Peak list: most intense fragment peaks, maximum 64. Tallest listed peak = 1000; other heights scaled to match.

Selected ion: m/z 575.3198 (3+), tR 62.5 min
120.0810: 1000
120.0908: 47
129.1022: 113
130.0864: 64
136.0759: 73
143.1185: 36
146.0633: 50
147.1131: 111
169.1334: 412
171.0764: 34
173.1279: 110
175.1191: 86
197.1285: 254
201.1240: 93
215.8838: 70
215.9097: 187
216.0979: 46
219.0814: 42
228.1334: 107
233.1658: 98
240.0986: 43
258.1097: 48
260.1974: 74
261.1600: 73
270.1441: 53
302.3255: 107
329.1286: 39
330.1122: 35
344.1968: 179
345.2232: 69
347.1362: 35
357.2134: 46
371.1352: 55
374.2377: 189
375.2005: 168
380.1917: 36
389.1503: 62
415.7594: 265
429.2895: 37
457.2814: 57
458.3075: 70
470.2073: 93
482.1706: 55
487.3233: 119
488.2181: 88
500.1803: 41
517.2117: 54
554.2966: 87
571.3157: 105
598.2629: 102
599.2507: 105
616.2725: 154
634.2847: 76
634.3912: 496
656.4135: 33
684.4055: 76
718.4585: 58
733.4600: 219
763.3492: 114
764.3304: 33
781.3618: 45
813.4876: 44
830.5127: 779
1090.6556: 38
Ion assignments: y1 +K 147.1131, y2 +L 260.1974, y3 +N 374.2377, y4 +L 487.3233, y5 +F 634.3912, y6 +V 733.4600, y7 +P 830.5127, y7²⁺ 415.7594, y9 +FL 1090.6556, b2 +QS 216.0979, b3 +M 347.1362, b6 +STV 634.2847, b7 +F 781.3618, y1-H2O 129.1022, y1-NH3 130.0864, y3-NH3 357.2134, y7-NH3 813.4876, b3-H2O 329.1286, b3-NH3 330.1122, b5-H2O 517.2117, b6-H2O 616.2725, b7-H2O 763.3492, b7-NH3 764.3304, internal PV-CO 169.1334, internal TV-CO 173.1279, internal PV 197.1285, internal TV 201.1240, internal SM 219.0814, internal LN 228.1334, internal FL-CO 233.1658, internal FL 261.1600, internal PVF 344.1968, internal FLN 375.2005, internal VFLP 457.2814, internal PVFLNL 684.4055, imm(F) 120.0810
Rank 1: QSMSTVFLPVFLNLK [99%]
Molecular formula: C81H130N18O21S | Calculated mass: 1722.9379 Da | Explained intensity: 75% | Cleavages seen: 11 of 14 | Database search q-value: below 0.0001 | Precursor neutral mass: 1722.938 Da | Order not fixed by the main ion series: Q1-S2, S4-V6

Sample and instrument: The biological material was derived from Giardia duodenalis assemblage B. Recorded for this sample: strain: WBC6; material: trophozoites; genotype: wild type (untransfected); medium: modified TYI-S-33. Proteolysis was carried out with trypsin. Instrument = Q Exactive HF; fragmentation = HCD.